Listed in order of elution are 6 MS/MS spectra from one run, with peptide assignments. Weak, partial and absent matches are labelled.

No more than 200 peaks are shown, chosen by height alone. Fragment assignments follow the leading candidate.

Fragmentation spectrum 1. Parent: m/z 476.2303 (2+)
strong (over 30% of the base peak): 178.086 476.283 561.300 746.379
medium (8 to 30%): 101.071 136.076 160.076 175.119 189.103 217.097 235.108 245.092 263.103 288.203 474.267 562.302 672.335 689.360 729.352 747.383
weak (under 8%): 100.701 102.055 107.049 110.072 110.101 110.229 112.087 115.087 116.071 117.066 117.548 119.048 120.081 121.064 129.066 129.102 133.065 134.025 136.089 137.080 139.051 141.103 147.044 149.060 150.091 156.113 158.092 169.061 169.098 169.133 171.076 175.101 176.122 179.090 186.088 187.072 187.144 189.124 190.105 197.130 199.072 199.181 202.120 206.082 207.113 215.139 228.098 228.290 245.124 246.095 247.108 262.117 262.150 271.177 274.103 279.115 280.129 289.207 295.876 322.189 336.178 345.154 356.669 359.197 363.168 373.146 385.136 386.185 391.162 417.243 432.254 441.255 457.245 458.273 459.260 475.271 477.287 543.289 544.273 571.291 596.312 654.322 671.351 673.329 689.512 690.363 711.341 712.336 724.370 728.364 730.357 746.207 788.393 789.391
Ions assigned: 101.071 -> Imm-Q | 102.055 -> Imm-E | 112.087 -> Imm-R-NH3 | 136.076 -> Imm-Y | 137.080 -> Imm-Y iso1 | 158.092 -> y(1)-NH3 | 169.061 -> int GE-H2O | 175.119 -> y(1) | 176.122 -> y(1) iso1 | 178.086 -> a(1) | 179.090 -> a(1) iso1 | 186.088 -> int GQ | 187.072 -> int GE | 206.082 -> b(1) | 235.108 -> a(2) | 245.092 -> b(2)-H2O | 246.095 -> b(2)-H2O iso1 | 263.103 -> b(2) | 271.177 -> y(2)-NH3 | 274.103 -> int SGE | 288.203 -> y(2) | 289.207 -> y(2) iso1 | 336.178 -> y(6)-H2O++ | 363.168 -> a(3) | 391.162 -> b(3) | 417.243 -> y(3) | 457.245 -> y(4)-NH3 | 474.267 -> y(4) | 475.271 -> y(4) iso1 | 543.289 -> y(5)-H2O | 544.273 -> y(5)-NH3 | 561.300 -> y(5) | 562.302 -> y(5) iso1 | 671.351 -> y(6)-H2O | 672.335 -> y(6)-NH3 | 689.360 -> y(6) | 690.363 -> y(6) iso1 | 728.364 -> y(7)-H2O | 729.352 -> y(7)-NH3 | 730.357 -> y(7)-NH3 iso1 | 746.379 -> y(7) | 747.383 -> y(7) iso1
Likeliest peptide: [Acetyl]-YGQSGEIR
Confidence: 0.85
Next best: anything else, 0.15
Backbone bonds with an ion: 7 of 7
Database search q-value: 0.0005
Residues the ladder does not order: none

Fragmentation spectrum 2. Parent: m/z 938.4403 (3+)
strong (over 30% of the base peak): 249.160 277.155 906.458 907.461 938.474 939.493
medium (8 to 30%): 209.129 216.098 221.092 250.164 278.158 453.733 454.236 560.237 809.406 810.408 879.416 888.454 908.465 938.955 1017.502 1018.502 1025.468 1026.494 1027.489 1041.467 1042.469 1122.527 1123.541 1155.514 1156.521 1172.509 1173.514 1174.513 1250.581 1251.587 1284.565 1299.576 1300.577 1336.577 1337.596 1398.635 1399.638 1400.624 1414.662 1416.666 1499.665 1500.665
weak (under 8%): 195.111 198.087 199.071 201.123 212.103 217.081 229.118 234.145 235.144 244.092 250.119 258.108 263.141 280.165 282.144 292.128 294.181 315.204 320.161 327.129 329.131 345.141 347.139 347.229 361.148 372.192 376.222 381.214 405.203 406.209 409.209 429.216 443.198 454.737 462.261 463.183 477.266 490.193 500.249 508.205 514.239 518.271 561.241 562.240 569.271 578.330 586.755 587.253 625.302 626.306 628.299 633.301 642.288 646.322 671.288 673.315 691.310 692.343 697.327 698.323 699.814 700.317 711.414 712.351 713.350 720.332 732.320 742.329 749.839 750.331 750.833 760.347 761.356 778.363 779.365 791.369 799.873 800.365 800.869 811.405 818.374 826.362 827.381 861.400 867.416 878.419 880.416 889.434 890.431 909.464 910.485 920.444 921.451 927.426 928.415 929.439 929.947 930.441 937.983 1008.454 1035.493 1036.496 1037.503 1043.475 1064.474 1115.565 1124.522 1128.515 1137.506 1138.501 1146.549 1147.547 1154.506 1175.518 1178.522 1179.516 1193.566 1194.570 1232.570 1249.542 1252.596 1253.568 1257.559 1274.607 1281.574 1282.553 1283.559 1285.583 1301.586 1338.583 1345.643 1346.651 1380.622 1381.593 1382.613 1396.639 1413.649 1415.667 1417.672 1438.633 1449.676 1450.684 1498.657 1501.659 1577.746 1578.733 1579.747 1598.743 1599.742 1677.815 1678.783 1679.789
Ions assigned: 198.087 -> int GAS-H2O | 216.098 -> int GAS | 234.145 -> y(2) | 258.108 -> int GAE | 282.144 -> int PPS | 292.128 -> int YGA | 320.161 -> int VYG | 327.129 -> int ETN-H2O | 329.131 -> int TNM-H2O | 345.141 -> int ETN | 347.139 -> int TNM | 347.229 -> y(3) | 405.203 -> y(7)++ | 453.733 -> y(8)++ | 454.236 -> y(8)++ iso1 | 454.737 -> y(8)++ iso2 | 462.261 -> y(4) | 463.183 -> int PSYD | 560.237 -> int PPSYD | 561.241 -> int PPSYD iso1 | 562.240 -> int PPSYD iso2 | 569.271 -> b(4) | 586.755 -> b(10)++ | 587.253 -> b(10)++ iso1 | 642.288 -> b(11)-NH3++ | 673.315 -> int PPSYDL | 697.327 -> b(6) | 698.323 -> y(13)-H2O++ | 712.351 -> y(6) | 713.350 -> y(6) iso1 | 809.406 -> y(7) | 810.408 -> y(7) iso1 | 811.405 -> y(7) iso2 | 826.362 -> b(7) | 888.454 -> y(8)-H2O | 889.434 -> y(8)-NH3 | 890.431 -> y(8)-NH3 iso1 | 906.458 -> y(8) | 907.461 -> y(8) iso1 | 908.465 -> y(8) iso2 | 909.464 -> y(8) iso3 | 927.426 -> b(8) | 1017.502 -> y(9)-H2O | 1018.502 -> y(9)-H2O iso1 | 1035.493 -> y(9) | 1036.496 -> y(9) iso1 | 1037.503 -> y(9) iso2 | 1041.467 -> b(9) | 1042.469 -> b(9) iso1 | 1043.475 -> b(9) iso2 | 1122.527 -> y(10) | 1154.506 -> b(10)-H2O | 1155.514 -> b(10)-H2O iso1 | 1156.521 -> b(10)-H2O iso2 | 1172.509 -> b(10) | 1173.514 -> b(10) iso1 | 1174.513 -> b(10) iso2 | 1175.518 -> b(10) iso3 | 1193.566 -> y(11) | 1194.570 -> y(11) iso1 | 1232.570 -> y(12)-H2O | 1250.581 -> y(12) | 1251.587 -> y(12) iso1 | 1252.596 -> y(12) iso2 | 1281.574 -> b(23)-NH3++ | 1300.577 -> b(11) | 1301.586 -> b(11) iso1 | 1396.639 -> y(13)-NH3 | 1413.649 -> y(13) | 1414.662 -> y(13) iso1 | 1415.667 -> y(13) iso2
Likeliest peptide: KYNYGAETNMKVYGASEPPSYDLSK as its M+1 isotope
Confidence: 0.98
Next best: none
Backbone bonds with an ion: 18 of 24
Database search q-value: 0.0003
Residues the ladder does not order: K1-Y4, G5-A6, S20-Y21, S24-K25

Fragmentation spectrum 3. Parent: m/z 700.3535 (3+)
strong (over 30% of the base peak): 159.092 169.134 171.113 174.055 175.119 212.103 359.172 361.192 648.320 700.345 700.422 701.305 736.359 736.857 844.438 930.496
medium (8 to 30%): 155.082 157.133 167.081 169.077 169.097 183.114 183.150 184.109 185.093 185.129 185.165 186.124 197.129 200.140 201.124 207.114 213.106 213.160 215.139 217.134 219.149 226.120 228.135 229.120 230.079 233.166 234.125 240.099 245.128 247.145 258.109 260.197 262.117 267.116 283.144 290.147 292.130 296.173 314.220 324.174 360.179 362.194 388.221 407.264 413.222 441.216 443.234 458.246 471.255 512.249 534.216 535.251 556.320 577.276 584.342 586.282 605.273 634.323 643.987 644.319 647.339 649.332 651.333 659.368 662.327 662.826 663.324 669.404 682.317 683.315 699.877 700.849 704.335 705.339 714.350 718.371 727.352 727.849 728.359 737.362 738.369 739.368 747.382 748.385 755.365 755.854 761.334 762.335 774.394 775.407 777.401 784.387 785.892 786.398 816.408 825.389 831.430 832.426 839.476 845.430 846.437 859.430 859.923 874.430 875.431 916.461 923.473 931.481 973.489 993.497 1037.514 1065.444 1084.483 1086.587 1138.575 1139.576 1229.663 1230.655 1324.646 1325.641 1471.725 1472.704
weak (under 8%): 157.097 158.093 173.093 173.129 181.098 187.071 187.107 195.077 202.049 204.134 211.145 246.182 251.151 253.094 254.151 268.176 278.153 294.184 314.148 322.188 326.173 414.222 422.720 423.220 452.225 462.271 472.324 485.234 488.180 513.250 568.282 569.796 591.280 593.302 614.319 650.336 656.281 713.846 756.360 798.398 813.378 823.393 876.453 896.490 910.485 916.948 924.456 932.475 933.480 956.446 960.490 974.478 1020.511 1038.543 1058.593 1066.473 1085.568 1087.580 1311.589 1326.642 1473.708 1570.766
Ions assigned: 171.113 -> b(2) | 204.134 -> y(3)++ | 260.197 -> y(2) | 326.173 -> y(5)++ | 407.264 -> y(3) | 512.249 -> b(5)-NH3 | 513.250 -> b(5)-NH3 iso1 | 569.796 -> y(9)++ | 634.323 -> y(10)++ | 651.333 -> y(5) | 662.826 -> y(11)++ | 663.324 -> y(11)++ iso1 | 727.352 -> y(12)-H2O++ | 727.849 -> y(12)-NH3++ | 736.359 -> y(12)++ | 736.857 -> y(12)++ iso1 | 737.362 -> y(12)++ iso2 | 738.369 -> y(6) | 739.368 -> y(6) iso1 | 785.892 -> y(13)++ | 786.398 -> y(13)++ iso1 | 859.430 -> y(14)++ | 916.461 -> y(15)++ | 923.473 -> y(7) | 956.446 -> y(16)-NH3++ | 1020.511 -> y(8)-NH3 | 1037.514 -> y(8) | 1138.575 -> y(9) | 1139.576 -> y(9) iso1 | 1324.646 -> y(11) | 1325.641 -> y(11) iso1 | 1326.642 -> y(11) iso2 | 1471.725 -> y(12) | 1570.766 -> y(13)
Likeliest peptide: VAPNFVFGETNK[Carbamidomethyl]SEDFLK
Confidence: 0.75
Next best: anything else, 0.25

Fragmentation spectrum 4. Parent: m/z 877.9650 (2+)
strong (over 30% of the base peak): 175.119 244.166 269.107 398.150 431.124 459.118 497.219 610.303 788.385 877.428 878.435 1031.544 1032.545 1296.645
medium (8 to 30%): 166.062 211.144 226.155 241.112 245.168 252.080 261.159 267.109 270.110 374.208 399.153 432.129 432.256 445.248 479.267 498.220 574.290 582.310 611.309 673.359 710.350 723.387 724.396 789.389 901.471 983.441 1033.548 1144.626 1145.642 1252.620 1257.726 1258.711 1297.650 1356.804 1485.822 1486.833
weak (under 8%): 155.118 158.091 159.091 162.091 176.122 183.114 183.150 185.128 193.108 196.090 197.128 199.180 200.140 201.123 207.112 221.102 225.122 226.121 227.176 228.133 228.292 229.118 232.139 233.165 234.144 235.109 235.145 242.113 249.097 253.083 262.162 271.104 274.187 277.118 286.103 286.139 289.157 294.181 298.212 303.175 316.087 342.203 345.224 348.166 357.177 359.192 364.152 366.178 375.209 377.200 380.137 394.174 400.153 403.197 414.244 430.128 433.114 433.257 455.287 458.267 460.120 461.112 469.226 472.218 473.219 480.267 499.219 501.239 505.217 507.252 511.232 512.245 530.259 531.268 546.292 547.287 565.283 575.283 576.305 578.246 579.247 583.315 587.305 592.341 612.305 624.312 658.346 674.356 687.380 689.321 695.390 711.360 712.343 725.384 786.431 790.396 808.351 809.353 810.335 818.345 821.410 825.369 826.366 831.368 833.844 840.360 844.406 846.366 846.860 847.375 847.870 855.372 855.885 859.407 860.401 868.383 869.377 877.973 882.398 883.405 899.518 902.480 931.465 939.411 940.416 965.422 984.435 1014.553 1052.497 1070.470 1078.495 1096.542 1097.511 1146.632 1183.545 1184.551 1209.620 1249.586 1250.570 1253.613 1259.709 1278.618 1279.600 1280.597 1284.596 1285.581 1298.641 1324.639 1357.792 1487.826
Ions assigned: 183.150 -> int IP-CO | 199.180 -> int LI-CO | 201.123 -> int EV-CO | 207.112 -> int YA-CO | 211.144 -> int IP | 226.155 -> y(2)-H2O | 227.176 -> int LI | 229.118 -> int EV | 235.109 -> int YA | 241.112 -> a(2) | 242.113 -> a(2) iso1 | 244.166 -> y(2) | 245.168 -> y(2) iso1 | 249.097 -> int HE-H2O | 267.109 -> int HE | 269.107 -> b(2) | 270.110 -> b(2) iso1 | 342.203 -> int EVL | 348.166 -> int HEV-H2O | 359.192 -> y(3) | 364.152 -> int YAE | 366.178 -> int HEV | 374.208 -> int PLY | 375.209 -> int PLY iso1 | 380.137 -> b(3)-H2O | 398.150 -> b(3) | 399.153 -> b(3) iso1 | 400.153 -> b(3) iso2 | 445.248 -> int PLYA | 455.287 -> int EVLI | 458.267 -> y(4) | 469.226 -> a(4) | 497.219 -> b(4) | 498.220 -> b(4) iso1 | 499.219 -> b(4) iso2 | 574.290 -> int PLYAE | 582.310 -> a(5) | 583.315 -> a(5) iso1 | 587.305 -> y(5) | 610.303 -> b(5) | 611.309 -> b(5) iso1 | 658.346 -> y(6) | 673.359 -> int PLYAEV | 695.390 -> a(6) | 723.387 -> b(6) | 724.396 -> b(6) iso1 | 821.410 -> y(7) | 1031.544 -> y(9) | 1032.545 -> y(9) iso1 | 1033.548 -> y(9) iso2 | 1144.626 -> y(10) | 1485.822 -> y(13) | 1486.833 -> y(13) iso1 | 1487.826 -> y(13) iso2
Likeliest peptide: MHEVLIPLYAEVDPK as its M+1 isotope
Confidence: 0.99
Next best: none
Backbone bonds with an ion: 11 of 14
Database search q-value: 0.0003
Residues the ladder does not order: M1-H2, P7-L8, P14-K15

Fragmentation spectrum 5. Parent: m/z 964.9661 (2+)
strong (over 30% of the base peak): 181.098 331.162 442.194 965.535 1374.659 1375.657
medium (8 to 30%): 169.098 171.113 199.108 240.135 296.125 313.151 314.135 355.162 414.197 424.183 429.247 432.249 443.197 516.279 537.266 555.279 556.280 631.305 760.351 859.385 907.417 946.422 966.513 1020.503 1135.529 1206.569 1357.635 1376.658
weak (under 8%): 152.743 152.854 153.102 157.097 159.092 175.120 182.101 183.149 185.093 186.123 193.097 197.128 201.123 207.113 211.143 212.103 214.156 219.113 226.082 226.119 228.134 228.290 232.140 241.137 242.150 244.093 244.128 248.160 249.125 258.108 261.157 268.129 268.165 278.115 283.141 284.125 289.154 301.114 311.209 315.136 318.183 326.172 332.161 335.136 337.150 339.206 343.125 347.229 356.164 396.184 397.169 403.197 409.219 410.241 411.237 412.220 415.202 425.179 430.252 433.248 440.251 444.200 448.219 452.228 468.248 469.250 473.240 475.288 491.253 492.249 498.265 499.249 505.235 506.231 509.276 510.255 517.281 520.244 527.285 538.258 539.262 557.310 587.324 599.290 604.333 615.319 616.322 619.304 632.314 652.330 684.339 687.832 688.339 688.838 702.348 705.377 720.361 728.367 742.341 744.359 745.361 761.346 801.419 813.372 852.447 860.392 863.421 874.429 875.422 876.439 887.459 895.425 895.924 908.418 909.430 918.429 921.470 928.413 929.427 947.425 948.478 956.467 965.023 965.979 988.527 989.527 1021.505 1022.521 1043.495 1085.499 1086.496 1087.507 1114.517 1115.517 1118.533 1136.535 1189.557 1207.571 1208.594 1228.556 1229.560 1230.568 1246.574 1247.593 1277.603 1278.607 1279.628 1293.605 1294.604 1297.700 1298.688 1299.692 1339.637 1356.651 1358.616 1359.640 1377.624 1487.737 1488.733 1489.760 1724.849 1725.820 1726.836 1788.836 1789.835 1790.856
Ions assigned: 157.097 -> int SP-CO | 169.098 -> int PA | 171.113 -> a(2) | 181.098 -> b(2)-H2O | 182.101 -> b(2)-H2O iso1 | 183.149 -> int LP-CO | 185.093 -> int SP | 199.108 -> b(2) | 211.143 -> int LP | 214.156 -> int QL-CO | 240.135 -> int PAA | 241.137 -> int PAA iso1 | 242.150 -> int QL | 244.093 -> int DQ | 244.128 -> y(2)-NH3 | 258.108 -> int AAD | 261.157 -> y(2) | 283.141 -> int PAN | 296.125 -> b(3)-H2O | 301.114 -> int GDQ | 314.135 -> b(3) | 315.136 -> b(3) iso1 | 339.206 -> int QLP | 355.162 -> int PAAD | 356.164 -> int PAAD iso1 | 410.241 -> int QLPA | 411.237 -> y(4)-H2O | 412.220 -> y(4)-NH3 | 414.197 -> a(4) | 415.202 -> a(4) iso1 | 424.183 -> b(4)-H2O | 429.247 -> y(4) | 430.252 -> y(4) iso1 | 442.194 -> b(4) | 443.197 -> b(4) iso1 | 444.200 -> b(4) iso2 | 468.248 -> int PAADL | 469.250 -> int PAADL iso1 | 498.265 -> y(5)-H2O | 499.249 -> y(5)-NH3 | 516.279 -> y(5) | 517.281 -> y(5) iso1 | 527.285 -> a(5) | 537.266 -> b(5)-H2O | 555.279 -> b(5) | 556.280 -> b(5) iso1 | 615.319 -> int PAADLF | 616.322 -> int PAADLF iso1 | 631.305 -> y(6) | 632.314 -> y(6) iso1 | 652.330 -> b(6) | 687.832 -> y(13)++ | 688.339 -> y(13)++ iso1 | 688.838 -> y(13)++ iso2 | 742.341 -> y(7)-H2O | 760.351 -> y(7) | 907.417 -> y(8) | 908.418 -> y(8) iso1 | 1020.503 -> y(9) | 1021.505 -> y(9) iso1 | 1022.521 -> b(10) | 1135.529 -> y(10) | 1136.535 -> y(10) iso1 | 1206.569 -> y(11) | 1207.571 -> y(11) iso1 | 1277.603 -> y(12) | 1278.607 -> y(12) iso1 | 1356.651 -> y(13)-H2O | 1357.635 -> y(13)-NH3 | 1374.659 -> y(13) | 1375.657 -> y(13) iso1 | 1376.658 -> y(13) iso2 | 1487.737 -> y(14) | 1488.733 -> y(14) iso1
Likeliest peptide: [Acetyl]-VGDQLPAADLFEDSPANK
Confidence: 0.60
Next best: anything else, 0.40

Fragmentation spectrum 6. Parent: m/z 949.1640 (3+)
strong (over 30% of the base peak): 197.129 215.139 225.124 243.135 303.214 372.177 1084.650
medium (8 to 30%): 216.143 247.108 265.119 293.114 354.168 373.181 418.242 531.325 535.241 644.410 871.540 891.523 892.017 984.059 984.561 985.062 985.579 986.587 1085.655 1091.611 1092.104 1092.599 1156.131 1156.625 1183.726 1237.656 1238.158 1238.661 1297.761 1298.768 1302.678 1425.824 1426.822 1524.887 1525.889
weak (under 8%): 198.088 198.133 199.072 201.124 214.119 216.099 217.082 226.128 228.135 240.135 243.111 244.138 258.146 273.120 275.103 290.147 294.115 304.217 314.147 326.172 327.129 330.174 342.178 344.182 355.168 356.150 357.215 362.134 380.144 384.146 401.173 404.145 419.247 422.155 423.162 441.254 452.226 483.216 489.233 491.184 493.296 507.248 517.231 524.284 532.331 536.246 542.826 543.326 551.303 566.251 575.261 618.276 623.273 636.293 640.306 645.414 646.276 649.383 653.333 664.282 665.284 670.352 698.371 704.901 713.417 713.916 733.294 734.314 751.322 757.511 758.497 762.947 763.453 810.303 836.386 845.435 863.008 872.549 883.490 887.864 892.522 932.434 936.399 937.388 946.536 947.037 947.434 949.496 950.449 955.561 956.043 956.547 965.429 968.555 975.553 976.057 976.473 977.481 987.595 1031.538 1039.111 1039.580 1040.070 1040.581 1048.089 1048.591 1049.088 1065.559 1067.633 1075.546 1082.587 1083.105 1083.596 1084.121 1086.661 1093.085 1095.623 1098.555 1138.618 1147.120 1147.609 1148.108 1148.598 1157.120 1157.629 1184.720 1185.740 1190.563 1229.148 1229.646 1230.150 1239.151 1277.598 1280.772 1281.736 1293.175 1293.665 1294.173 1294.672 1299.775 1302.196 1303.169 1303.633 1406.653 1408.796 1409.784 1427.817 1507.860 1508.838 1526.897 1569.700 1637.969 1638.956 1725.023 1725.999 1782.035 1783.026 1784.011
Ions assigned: 198.088 -> int SQ-H2O | 199.072 -> int ES-H2O | 201.124 -> int SI | 214.119 -> int NV | 215.139 -> a(2) | 216.099 -> int SQ | 216.143 -> a(2) iso1 | 217.082 -> int ES | 225.124 -> b(2)-H2O | 226.128 -> b(2)-H2O iso1 | 228.135 -> int VQ | 240.135 -> int GSI-H2O | 243.111 -> int QN | 243.135 -> b(2) | 244.138 -> b(2) iso1 | 258.146 -> int GSI | 265.119 -> int EY-CO | 273.120 -> int SQG | 275.103 -> int EY-H2O | 293.114 -> int EY | 294.115 -> int EY iso1 | 303.214 -> y(2) | 304.217 -> y(2) iso1 | 314.147 -> int QGQ | 342.178 -> int VQN | 344.182 -> a(3) | 354.168 -> b(3)-H2O | 355.168 -> b(3)-H2O iso1 | 357.215 -> int IDK | 362.134 -> int YES-H2O | 372.177 -> b(3) | 373.181 -> b(3) iso1 | 380.144 -> int YES | 404.145 -> int EYE-H2O | 418.242 -> y(3) | 419.247 -> y(3) iso1 | 422.155 -> int EYE | 493.296 -> y(8)++ | 507.248 -> a(4) | 517.231 -> b(4)-H2O | 531.325 -> y(4) | 532.331 -> y(4) iso1 | 535.241 -> b(4) | 536.246 -> b(4) iso1 | 542.826 -> y(9)++ | 543.326 -> y(9)++ iso1 | 636.293 -> a(5) | 644.410 -> y(5) | 645.414 -> y(5) iso1 | 646.276 -> b(5)-H2O | 649.383 -> y(11)++ | 664.282 -> b(5) | 665.284 -> b(5) iso1 | 704.901 -> y(12)-NH3++ | 713.417 -> y(12)++ | 713.916 -> y(12)++ iso1 | 751.322 -> b(6) | 762.947 -> y(13)++ | 763.453 -> y(13)++ iso1 | 863.008 -> y(15)++ | 871.540 -> y(7) | 872.549 -> y(7) iso1 | 891.523 -> y(16)++ | 892.017 -> y(16)++ iso1 | 892.522 -> y(16)++ iso2 | 936.399 -> b(8) | 946.536 -> y(17)-H2O++ | 947.037 -> y(17)-NH3++ | 955.561 -> y(17)++ | 968.555 -> y(8)-NH3 | 975.553 -> y(18)-NH3++ | 976.057 -> y(18)-NH3++ iso1 | 984.059 -> y(18)++ | 984.561 -> y(18)++ iso1 | 985.062 -> y(18)++ iso2 | 985.579 -> y(8) | 986.587 -> y(8) iso1 | 987.595 -> y(8) iso2 | 1039.580 -> y(19)-NH3++ | 1048.089 -> y(19)++ | 1048.591 -> y(19)++ iso1 | 1049.088 -> y(19)++ iso2 | 1067.633 -> y(9)-NH3 | 1082.587 -> y(20)-H2O++ | 1083.105 -> y(20)-NH3++ | 1084.650 -> y(9) | 1085.655 -> y(9) iso1 | 1086.661 -> y(9) iso2 | 1091.611 -> y(20)++ | 1092.104 -> y(20)++ iso1 | 1092.599 -> y(20)++ iso2 | 1147.120 -> y(21)-H2O++ | 1147.609 -> y(21)-NH3++ | 1148.108 -> y(21)-NH3++ iso1 | 1156.131 -> y(21)++ | 1156.625 -> y(21)++ iso1 | 1157.120 -> y(21)++ iso2 | 1157.629 -> y(21)++ iso3 | 1183.726 -> y(10) | 1184.720 -> y(10) iso1 | 1229.148 -> y(22)-NH3++ | 1229.646 -> y(22)-NH3++ iso1 | 1230.150 -> y(22)-NH3++ iso2 | 1237.656 -> y(22)++ | 1238.158 -> y(22)++ iso1 | 1238.661 -> y(22)++ iso2 | 1293.175 -> y(23)-H2O++ | 1297.761 -> y(11) | 1298.768 -> y(11) iso1 | 1299.775 -> y(11) iso2 | 1302.196 -> y(23)++ | 1408.796 -> y(12)-NH3 | 1425.824 -> y(12) | 1426.822 -> y(12) iso1 | 1427.817 -> y(12) iso2 | 1507.860 -> y(13)-NH3 | 1524.887 -> y(13) | 1525.889 -> y(13) iso1 | 1526.897 -> y(13) iso2 | 1637.969 -> y(14) | 1725.023 -> y(15) | 1782.035 -> y(16) | 1783.026 -> y(16) iso1
Likeliest peptide: [Acetyl]-SLEYESQGQGSIVQNVVNNLIIDKR
Confidence: 0.85
Next best: anything else, 0.15
Backbone bonds with an ion: 21 of 24
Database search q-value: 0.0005
Residues the ladder does not order: S1-L2, N19-L20, K24-R25

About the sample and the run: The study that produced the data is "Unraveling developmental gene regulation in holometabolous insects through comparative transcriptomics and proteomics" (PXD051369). Taxon: Bombyx mori. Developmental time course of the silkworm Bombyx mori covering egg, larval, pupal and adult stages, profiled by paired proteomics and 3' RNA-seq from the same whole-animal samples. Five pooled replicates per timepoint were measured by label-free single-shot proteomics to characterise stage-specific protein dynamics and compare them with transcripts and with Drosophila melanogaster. Sample conditions: material: whole animal; time: egg, freshly laid (white); stage: egg. Digestion: trypsin. Fragmentation: HCD; instrument: Orbitrap Exploris 480.